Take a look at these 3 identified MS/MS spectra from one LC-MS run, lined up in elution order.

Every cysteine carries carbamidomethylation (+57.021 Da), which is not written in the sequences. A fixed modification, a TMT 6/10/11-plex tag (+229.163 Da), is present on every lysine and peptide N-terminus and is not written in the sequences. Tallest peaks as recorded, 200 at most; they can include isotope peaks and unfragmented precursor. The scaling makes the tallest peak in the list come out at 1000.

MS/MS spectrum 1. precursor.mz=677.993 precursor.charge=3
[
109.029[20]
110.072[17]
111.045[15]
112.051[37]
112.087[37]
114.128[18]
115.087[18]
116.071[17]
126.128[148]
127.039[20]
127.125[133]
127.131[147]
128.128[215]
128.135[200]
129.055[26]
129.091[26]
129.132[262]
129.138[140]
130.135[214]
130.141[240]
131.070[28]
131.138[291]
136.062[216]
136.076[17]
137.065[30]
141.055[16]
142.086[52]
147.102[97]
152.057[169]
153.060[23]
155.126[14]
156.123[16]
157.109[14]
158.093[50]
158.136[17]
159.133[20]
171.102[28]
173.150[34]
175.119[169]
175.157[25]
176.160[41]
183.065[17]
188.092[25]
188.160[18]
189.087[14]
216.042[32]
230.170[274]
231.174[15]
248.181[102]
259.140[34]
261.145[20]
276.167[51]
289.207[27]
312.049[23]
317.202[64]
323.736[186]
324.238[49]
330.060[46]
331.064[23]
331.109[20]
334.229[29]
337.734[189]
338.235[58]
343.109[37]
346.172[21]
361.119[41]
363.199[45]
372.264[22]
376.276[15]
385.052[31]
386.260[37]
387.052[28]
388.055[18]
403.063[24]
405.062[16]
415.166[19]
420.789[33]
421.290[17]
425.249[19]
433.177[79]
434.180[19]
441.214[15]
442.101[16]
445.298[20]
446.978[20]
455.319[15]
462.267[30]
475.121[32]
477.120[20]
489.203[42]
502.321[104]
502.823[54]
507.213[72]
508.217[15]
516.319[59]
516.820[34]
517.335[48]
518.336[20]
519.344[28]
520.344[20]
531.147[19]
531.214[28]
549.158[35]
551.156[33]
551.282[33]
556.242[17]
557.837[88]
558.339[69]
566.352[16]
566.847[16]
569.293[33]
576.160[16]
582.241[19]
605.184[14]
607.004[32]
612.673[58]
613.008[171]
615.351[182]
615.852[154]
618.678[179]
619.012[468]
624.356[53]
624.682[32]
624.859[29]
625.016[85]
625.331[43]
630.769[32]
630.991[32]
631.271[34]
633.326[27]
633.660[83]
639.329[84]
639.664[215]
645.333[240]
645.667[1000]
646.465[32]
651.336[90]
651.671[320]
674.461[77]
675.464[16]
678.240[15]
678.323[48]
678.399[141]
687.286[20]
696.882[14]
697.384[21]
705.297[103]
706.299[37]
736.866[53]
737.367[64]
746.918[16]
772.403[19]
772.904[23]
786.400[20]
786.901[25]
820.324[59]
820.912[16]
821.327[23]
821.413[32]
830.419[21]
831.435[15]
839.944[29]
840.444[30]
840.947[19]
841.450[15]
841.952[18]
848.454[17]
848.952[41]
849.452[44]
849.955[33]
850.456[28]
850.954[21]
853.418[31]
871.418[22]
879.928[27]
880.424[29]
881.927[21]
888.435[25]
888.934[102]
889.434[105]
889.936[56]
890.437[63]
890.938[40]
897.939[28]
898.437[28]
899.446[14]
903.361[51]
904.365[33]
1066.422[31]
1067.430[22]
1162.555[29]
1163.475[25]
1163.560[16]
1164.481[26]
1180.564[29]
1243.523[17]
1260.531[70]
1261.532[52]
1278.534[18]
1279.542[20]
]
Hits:
- SKPPYT(+79.97)DY(+79.97)VSTR (prob. 0.99)
Modifications: phosphorylation on T6 and phosphorylation on Y8
Source protein: Serine/threonine-protein kinase ICK (CILK1, Q9UPZ9)
Protein's organism: Homo sapiens
Order not fixed by the main ion series: P4-Y5
Marked peaks: 112.087 is immonium R-NH3; 126.128 is tag reporter; 127.125 is tag reporter; 127.131 is tag reporter; 128.128 is tag reporter; 128.135 is tag reporter; 129.132 is tag reporter; 129.138 is tag reporter; 130.135 is tag reporter; 130.141 is tag reporter; 131.138 is tag reporter; 136.076 is immonium Y; 157.109 is y1-H2O+; 158.093 is y1-NH3+; 175.119 is y1+; 216.042 is immonium Y(ph); 230.170 is tag ion; 231.174 is tag ion 13C; 259.140 is y2-NH3+; 276.167 is y2+; 289.207 is a1+; 317.202 is b1+; 337.734 is b2++; 338.235 is b2++ 13C; 346.172 is y3-NH3+; 363.199 is y3+; 386.260 is b3++; 462.267 is y4+; 516.319 is b5++; 516.820 is b5++ 13C; 557.837 is b6-H3PO4++; 558.339 is b6-H3PO4++ 13C; 582.241 is y9-H3PO4++; 615.351 is b7-H3PO4++; 615.852 is b7-H3PO4++ 13C; 630.769 is y10-H3PO4++; 631.271 is y10-H3PO4++ 13C; 645.333 is precursor-H3PO4+++; 646.465 is a2+; 674.461 is b2+; 675.464 is b2+ 13C; 687.286 is y5-H2O+; 705.297 is y5+; 706.299 is y5+ 13C; 736.866 is b8-H3PO4++; 737.367 is b8-H3PO4++ 13C; 786.400 is b9-H3PO4++; 786.901 is b9-H3PO4++ 13C; 820.324 is y6+; 821.327 is y6+ 13C; 903.361 is y7-H3PO4+; 904.365 is y7-H3PO4+ 13C; 1066.422 is y8-H3PO4+; 1067.430 is y8-H3PO4+ 13C; 1163.475 is y9-H3PO4+; 1164.481 is y9-H3PO4+ 13C; 1260.531 is y10-H3PO4+; 1261.532 is y10-H3PO4+ 13C

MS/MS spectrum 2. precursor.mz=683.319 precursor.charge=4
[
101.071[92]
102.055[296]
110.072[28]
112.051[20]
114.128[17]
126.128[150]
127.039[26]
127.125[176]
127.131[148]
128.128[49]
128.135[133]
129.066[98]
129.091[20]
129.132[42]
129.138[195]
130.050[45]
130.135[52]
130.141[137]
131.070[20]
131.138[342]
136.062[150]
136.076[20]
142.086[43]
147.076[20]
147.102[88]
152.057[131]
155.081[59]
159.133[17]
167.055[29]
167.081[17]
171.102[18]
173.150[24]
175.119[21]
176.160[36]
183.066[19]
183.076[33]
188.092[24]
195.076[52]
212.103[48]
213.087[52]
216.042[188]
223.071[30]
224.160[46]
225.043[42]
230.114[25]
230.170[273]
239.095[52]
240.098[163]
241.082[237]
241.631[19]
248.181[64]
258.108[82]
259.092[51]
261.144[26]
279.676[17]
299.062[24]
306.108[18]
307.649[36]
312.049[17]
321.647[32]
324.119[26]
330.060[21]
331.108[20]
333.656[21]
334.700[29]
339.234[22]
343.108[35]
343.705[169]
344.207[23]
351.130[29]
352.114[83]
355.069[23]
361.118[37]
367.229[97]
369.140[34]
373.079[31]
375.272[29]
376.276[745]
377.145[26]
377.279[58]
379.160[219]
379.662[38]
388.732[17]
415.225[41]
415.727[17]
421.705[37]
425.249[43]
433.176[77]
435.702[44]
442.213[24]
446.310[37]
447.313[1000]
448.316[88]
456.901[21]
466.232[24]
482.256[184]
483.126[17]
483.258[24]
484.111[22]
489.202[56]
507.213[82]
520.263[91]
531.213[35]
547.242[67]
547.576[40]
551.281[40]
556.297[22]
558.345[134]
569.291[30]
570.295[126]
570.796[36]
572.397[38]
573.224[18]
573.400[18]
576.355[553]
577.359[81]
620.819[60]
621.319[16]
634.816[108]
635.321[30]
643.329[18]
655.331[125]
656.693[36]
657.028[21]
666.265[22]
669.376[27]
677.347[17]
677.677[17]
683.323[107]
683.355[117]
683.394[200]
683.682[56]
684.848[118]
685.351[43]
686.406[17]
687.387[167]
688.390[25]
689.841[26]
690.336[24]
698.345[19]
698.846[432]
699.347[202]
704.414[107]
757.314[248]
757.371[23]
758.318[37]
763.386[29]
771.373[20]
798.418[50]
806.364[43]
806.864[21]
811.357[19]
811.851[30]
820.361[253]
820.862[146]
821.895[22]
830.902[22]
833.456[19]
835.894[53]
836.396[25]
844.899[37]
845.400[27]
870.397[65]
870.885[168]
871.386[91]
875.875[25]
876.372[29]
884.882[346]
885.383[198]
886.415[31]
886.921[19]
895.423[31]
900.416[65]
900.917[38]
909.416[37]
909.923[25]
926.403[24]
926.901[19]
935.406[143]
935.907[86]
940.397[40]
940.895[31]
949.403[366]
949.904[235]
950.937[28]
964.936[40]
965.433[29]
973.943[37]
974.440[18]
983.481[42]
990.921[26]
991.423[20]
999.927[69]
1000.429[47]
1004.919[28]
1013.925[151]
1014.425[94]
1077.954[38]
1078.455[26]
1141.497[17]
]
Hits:
- HDCDLLREQY(+79.97)EEEQEAK (prob. 0.99)
Modifications: phosphorylation on Y10
Order not fixed by the main ion series: none
Marked peaks: 101.071 is immonium Q; 102.055 is immonium E; 110.072 is immonium H; 126.128 is tag reporter; 127.125 is tag reporter; 127.131 is tag reporter; 128.128 is tag reporter; 128.135 is tag reporter; 129.132 is tag reporter; 129.138 is tag reporter; 130.135 is tag reporter; 130.141 is tag reporter; 131.138 is tag reporter; 136.076 is immonium Y; 216.042 is immonium Y(ph); 224.160 is y2++; 230.114 is internal EQ-CO; 230.170 is tag ion; 240.098 is internal EQ-H2O; 241.082 is internal EE-H2O; 241.631 is b2++; 258.108 is internal EQ; 259.092 is internal EE; 279.676 is y3-H2O++; 321.647 is b3++; 339.234 is a1+; 343.705 is y4-H2O++; 344.207 is y4-H2O++ 13C; 355.069 is internal Y(+79.97)E-H2O; 367.229 is b1+; 373.079 is internal Y(+79.97)E; 376.276 is y1+; 377.279 is y1+ 13C; 379.160 is b4++; 379.662 is b4++ 13C; 435.702 is b5++; 447.313 is y2+; 448.316 is y2+ 13C; 466.232 is b9+++; 482.256 is b2+; 483.258 is b2+ 13C; 547.242 is b10+++; 547.576 is b10+++ 13C; 558.345 is y3-H2O+; 570.295 is b7++; 570.796 is b7++ 13C; 576.355 is y3+; 577.359 is y3+ 13C; 634.816 is b8++; 635.321 is b8++ 13C; 686.406 is y4-H2O+; 687.387 is y4-NH3+; 688.390 is y4-NH3+ 13C; 689.841 is b9-H2O++; 690.336 is b9-H2O++ 13C; 698.846 is b9++; 699.347 is b9++ 13C; 704.414 is y4+; 757.314 is b4+; 758.318 is b4+ 13C; 811.357 is b10-H2O++; 811.851 is b10-NH3++; 820.361 is b10++; 820.862 is b10++ 13C; 833.456 is y5+; 870.397 is b5+; 875.875 is b11-H2O++; 876.372 is b11-H2O++ 13C; 884.882 is b11++; 885.383 is b11++ 13C; 940.397 is b12-H2O++; 940.895 is b12-H2O++ 13C; 949.403 is b12++; 949.904 is b12++ 13C; 983.481 is b6+; 1004.919 is b13-H2O++; 1013.925 is b13++; 1014.425 is b13++ 13C; 1077.954 is b14++; 1078.455 is b14++ 13C

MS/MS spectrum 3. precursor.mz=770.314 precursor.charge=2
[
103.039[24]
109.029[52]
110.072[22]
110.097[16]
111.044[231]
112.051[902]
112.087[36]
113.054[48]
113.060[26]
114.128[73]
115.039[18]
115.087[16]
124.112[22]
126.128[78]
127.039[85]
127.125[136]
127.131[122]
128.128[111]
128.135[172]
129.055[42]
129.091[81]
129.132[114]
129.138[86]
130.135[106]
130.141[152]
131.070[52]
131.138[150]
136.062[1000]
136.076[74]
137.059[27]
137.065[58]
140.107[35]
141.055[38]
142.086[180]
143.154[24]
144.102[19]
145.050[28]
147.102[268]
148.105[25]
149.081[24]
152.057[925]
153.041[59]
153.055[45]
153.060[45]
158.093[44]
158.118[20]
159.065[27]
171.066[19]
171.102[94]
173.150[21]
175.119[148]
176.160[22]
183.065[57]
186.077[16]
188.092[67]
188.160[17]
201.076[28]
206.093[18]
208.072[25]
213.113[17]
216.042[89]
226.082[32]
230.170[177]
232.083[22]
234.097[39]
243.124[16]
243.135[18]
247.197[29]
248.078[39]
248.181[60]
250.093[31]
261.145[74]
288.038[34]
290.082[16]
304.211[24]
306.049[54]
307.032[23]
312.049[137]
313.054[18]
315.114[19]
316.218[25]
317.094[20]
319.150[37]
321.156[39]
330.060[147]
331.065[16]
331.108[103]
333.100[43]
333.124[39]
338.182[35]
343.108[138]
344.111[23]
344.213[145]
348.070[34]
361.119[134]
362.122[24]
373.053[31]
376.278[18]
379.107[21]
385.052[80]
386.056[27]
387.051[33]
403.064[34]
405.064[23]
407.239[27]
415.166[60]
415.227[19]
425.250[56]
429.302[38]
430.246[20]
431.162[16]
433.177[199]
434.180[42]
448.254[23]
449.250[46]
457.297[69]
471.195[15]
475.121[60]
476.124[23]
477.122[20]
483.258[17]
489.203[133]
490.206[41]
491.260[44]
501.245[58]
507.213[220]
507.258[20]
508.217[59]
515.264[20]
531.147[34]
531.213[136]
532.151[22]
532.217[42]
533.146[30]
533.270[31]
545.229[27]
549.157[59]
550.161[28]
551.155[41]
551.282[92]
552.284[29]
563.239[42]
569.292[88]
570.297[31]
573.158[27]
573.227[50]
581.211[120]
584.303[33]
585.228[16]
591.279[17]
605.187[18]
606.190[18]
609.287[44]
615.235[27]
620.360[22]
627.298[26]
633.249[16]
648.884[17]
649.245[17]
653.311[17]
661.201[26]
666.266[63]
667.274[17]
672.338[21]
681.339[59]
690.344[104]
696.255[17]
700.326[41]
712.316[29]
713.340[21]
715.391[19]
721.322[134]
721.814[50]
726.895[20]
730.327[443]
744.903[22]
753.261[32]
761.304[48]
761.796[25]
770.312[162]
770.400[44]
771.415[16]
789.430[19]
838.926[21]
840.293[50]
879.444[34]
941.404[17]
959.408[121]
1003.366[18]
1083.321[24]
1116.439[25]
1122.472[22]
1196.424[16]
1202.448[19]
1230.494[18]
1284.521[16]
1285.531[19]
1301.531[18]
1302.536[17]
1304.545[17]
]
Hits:
- NLY(+79.97)SGDY(+79.97)YR (prob. 0.90)
Modifications: phosphorylation on Y3 and phosphorylation on Y7
Source protein: Discoidin domain-containing receptor 2 (DDR2, Q16832)
Protein's organism: Homo sapiens
Order not fixed by the main ion series: G5-D6
Marked peaks: 112.087 is immonium R-NH3; 126.128 is tag reporter; 127.125 is tag reporter; 127.131 is tag reporter; 128.128 is tag reporter; 128.135 is tag reporter; 129.132 is tag reporter; 129.138 is tag reporter; 130.135 is tag reporter; 130.141 is tag reporter; 131.138 is tag reporter; 136.076 is immonium Y; 158.093 is y1-NH3+; 175.119 is y1+; 216.042 is immonium Y(ph); 230.170 is tag ion; 316.218 is a1+; 321.156 is y2-NH3+; 338.182 is y2+; 344.213 is b1+; 429.302 is a2+; 457.297 is b2+; 581.211 is y3+; 672.338 is a3+; 700.326 is b3+; 721.322 is precursor-H3PO4++; 753.261 is y5+; 761.304 is precursor-H2O++; 761.796 is precursor-NH3++; 770.312 is precursor++; 840.293 is y6+; 941.404 is b6-H2O+; 959.408 is b6+; 1083.321 is y7+; 1202.448 is b7+

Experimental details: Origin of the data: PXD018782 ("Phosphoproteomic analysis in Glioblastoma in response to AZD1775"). Origin (species): Homo sapiens. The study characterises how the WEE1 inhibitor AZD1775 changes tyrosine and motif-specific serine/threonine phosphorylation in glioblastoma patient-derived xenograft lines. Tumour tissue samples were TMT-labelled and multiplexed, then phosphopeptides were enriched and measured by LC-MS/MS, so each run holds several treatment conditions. The sample: strain: patient-derived xenograft line GBM22; material: glioblastoma xenograft tumour tissue; health: glioblastoma; method: TMT10plex labelling. Proteins were proteolysed with trypsin. The fragments were produced by HCD.